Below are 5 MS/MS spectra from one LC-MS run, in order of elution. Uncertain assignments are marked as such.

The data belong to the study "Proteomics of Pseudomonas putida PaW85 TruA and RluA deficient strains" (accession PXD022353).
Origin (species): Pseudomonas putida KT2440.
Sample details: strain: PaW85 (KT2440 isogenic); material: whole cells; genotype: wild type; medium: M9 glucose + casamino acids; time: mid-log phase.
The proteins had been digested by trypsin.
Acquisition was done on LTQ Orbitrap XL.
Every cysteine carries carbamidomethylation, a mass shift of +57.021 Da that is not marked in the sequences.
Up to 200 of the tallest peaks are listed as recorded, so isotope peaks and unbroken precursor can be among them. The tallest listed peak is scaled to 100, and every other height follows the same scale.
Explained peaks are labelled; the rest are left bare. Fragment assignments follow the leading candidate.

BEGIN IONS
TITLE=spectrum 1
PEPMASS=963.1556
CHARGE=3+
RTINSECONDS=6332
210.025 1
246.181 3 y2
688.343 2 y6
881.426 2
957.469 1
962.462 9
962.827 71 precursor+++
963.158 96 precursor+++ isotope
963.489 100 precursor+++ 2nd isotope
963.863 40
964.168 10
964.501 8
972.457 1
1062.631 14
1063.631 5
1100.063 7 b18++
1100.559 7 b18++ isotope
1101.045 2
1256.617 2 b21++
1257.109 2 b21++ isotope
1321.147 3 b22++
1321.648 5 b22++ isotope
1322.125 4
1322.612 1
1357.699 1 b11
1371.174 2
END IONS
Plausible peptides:
- HHRPPYLVEVEYPRQPAEPTDEVK via the M+1 peak 55%

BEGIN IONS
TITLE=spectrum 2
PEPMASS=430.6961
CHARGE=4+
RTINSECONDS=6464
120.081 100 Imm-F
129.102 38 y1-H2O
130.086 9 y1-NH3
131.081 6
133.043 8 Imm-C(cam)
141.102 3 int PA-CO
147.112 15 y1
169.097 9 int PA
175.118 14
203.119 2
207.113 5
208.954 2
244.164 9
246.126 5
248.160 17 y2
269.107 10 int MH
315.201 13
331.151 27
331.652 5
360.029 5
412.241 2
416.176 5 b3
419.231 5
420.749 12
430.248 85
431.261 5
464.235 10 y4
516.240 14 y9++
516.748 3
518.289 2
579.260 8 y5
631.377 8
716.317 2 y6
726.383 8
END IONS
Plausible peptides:
- FMHCLPAFHN(deam)SETK 98%
Chemical formula: C76H110N20O22S2
Mass error: +0.5 ppm
Cleavages seen: 7 of 13
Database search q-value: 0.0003
Source protein: Ornithine carbamoyltransferase, catabolic (arcB, Q88P53)

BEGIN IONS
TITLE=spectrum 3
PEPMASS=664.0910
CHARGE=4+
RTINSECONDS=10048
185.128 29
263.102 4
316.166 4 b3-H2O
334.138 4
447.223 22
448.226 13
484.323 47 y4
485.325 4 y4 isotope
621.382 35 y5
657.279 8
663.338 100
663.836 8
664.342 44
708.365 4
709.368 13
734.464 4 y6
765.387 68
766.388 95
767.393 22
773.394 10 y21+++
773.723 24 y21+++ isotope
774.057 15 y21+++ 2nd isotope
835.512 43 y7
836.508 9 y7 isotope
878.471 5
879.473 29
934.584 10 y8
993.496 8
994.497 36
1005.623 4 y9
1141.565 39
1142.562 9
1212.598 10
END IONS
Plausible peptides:
- VSFPAEFHAQTACEAAVTLHPLVR via the M+2 peak 90%
Chemical formula: C119H183N33O34S
Cleavages seen: 7 of 23
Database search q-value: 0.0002
Source protein: 2-methylcitrate dehydratase (prpD, Q88KF2)

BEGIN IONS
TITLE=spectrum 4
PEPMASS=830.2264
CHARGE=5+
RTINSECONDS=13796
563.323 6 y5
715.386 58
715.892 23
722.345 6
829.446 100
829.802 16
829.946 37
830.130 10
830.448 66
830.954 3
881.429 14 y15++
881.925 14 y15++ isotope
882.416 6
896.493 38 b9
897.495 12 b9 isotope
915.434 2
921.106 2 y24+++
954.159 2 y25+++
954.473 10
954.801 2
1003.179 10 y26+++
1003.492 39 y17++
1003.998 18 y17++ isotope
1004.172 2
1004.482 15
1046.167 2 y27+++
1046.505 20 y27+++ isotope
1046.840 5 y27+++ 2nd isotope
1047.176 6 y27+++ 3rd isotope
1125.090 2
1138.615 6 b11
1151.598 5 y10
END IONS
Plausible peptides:
- LLDRGVAGNIEFVQADAEKLPFPDNHFDCVTIAFGLR via the M+2 peak 90%
Chemical formula: C187H286N50O55S
Cleavages seen: 9 of 36
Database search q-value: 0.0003
Source protein: Ubiquinone/menaquinone biosynthesis C-methyltransferase UbiE (ubiE, Q88D17)

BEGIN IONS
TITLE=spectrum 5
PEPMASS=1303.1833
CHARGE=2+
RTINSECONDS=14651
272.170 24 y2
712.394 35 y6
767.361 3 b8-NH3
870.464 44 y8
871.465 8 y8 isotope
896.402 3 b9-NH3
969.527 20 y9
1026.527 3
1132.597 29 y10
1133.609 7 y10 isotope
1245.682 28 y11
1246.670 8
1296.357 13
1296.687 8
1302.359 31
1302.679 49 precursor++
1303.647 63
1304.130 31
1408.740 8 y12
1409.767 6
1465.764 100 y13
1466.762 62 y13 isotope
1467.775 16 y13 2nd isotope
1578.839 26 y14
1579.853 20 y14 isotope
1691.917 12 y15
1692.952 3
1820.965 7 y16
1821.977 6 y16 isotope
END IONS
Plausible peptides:
- GLGLAENEELIGYLYVGTPLTEPR via the M+1 peak 90%
Chemical formula: C118H186N28O38
Cleavages seen: 11 of 23
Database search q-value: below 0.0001
Source protein: Putative NAD(P)H nitroreductase (PP_4506, Q88EF9)